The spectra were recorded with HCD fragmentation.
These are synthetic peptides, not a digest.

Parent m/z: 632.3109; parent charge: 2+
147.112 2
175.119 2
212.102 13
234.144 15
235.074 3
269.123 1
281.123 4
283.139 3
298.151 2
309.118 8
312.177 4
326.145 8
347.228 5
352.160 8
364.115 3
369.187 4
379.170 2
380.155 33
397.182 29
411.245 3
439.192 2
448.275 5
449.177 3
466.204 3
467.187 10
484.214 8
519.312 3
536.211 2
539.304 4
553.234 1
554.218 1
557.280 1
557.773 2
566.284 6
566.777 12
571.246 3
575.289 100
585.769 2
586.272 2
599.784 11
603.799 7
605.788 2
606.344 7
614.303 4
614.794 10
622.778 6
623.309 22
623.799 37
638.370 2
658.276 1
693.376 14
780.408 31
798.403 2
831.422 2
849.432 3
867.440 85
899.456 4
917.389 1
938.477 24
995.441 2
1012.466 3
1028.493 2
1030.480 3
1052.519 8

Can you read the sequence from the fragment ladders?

Precursor: m/z 632.3109; charge: 2+; neutral mass: 1262.607 Da.

y-ion series, C-terminus onward, starting at 19.018 (water plus a proton):
y1 147.112: +128.094 = K
y2 234.144: +87.032 = S
y3 347.228: +113.084 = L/I
y4 448.275: +101.047 = T
y5 519.312: +71.037 = A
y6 606.344: +87.032 = S
y7 693.376: +87.032 = S
y8 780.408: +87.032 = S
y9 867.440: +87.032 = S
y10 938.477: +71.037 = A
y11 1052.519: +114.042 = N
From the last y ion to the whole peptide (MH+): 211.10 = perhaps N + P (order unknown)

The b ions, taken from the N-terminus, build up from a proton (1.007):
b 212.102: +211.095 = perhaps N + P (order unknown)
b 326.145: +114.043 = N
b 397.182: +71.037 = A
b 484.214: +87.032 = S
b 571.246: +87.032 = S
b 658.276: +87.030 = S
b 917.389: +259.113 = perhaps C(+57.02) + V, or M + Q (order unknown)
b 1030.480: +113.091 = L/I
Remaining mass between the last b ion and MH+ - H2O: 215.12 = perhaps K + S (order unknown)

From these steps alone: {211.095}NASSSSATLSK. Leu and Ile weigh the same, so both are written L.

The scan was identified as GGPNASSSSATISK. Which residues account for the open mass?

The gap of 211.095 is GGP, calculated 211.096.
The peptide's calculated mass is 1262.610 Da.

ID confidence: 99%
Fragment annotation: 147.112 is y(1); 212.102 is b(3); 234.144 is y(2); 269.123 is internal-GPN; 283.139 is internal-PNA; 298.151 is a(4); 309.118 is b(4)-NH3; 326.145 is b(4); 347.228 is y(3); 369.187 is a(5); 379.170 is b(5)-H2O; 380.155 is b(5)-NH3; 397.182 is b(5); 448.275 is y(4); 466.204 is b(6)-H2O; 467.187 is b(6)-NH3; 484.214 is b(6); 519.312 is y(5); 553.234 is b(7)-H2O; 554.218 is b(7)-NH3; 566.284 is y(12)-H2O^2; 566.777 is y(12)-NH3^2; 571.246 is b(7); 575.289 is y(12)^2; 603.799 is y(13)^2; 606.344 is y(6); 623.309 is precursor-H2O^2; 623.799 is precursor-NH3^2; 658.276 is b(8); 693.376 is y(7); 780.408 is y(8); 849.432 is y(9)-H2O; 867.440 is y(9); 917.389 is b(11); 938.477 is y(10); 1012.466 is b(12)-H2O; 1030.480 is b(12); 1052.519 is y(11)